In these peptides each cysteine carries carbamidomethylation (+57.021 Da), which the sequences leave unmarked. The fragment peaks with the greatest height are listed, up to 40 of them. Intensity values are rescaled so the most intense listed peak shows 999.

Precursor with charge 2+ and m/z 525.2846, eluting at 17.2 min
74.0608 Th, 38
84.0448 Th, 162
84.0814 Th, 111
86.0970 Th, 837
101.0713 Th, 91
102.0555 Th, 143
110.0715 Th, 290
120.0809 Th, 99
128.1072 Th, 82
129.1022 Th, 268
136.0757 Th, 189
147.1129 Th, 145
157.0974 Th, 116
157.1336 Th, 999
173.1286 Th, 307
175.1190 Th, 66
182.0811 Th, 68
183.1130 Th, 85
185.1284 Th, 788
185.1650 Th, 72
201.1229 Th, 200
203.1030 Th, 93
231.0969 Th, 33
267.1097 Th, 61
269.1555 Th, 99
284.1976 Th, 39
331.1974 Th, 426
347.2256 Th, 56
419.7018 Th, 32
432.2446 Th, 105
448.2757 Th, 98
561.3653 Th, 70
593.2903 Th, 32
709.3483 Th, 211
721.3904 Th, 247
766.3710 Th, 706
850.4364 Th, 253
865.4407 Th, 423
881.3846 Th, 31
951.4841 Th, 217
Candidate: AIVGGGYTPSK
Confidence: almost certain
Chemical formula: C47H76N12O15
Matched intensity: 64%
Bonds covered: 6 of 10
Source protein: Dehydrogenase/reductase SDR family member 9 (DHRS9, Q9BPW9)
Location: 170-180
Measured neutral mass: 1048.555 Da
Order not fixed by the main ion series: A1-I2, G5-Y7, P9-S10
Ion assignments: 157.1336 a2, 86.0970 imm L/I, 185.1284 b2, 766.3710 y8, 331.1974 y3, 865.4407 y9, 129.1022 y1-H2O, 709.3483 y7, 136.0757 imm Y, 147.1129 y1, 157.0974 int. VG, 84.0814 imm K-NH3, 432.2446 y4, 284.1976 b3, 74.0608 imm T

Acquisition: The sample was obtained from Homo sapiens. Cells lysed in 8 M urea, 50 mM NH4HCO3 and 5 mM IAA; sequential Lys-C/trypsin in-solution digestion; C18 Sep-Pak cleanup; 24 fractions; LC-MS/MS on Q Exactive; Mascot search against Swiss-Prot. Recorded for this sample: run type: fraction series; strain: MHCC97H; material: cells; health: hepatocellular carcinoma; method: Q Exactive, data-dependent LC-MS/MS; fraction: fraction 1. Ion dissociation was performed by HCD.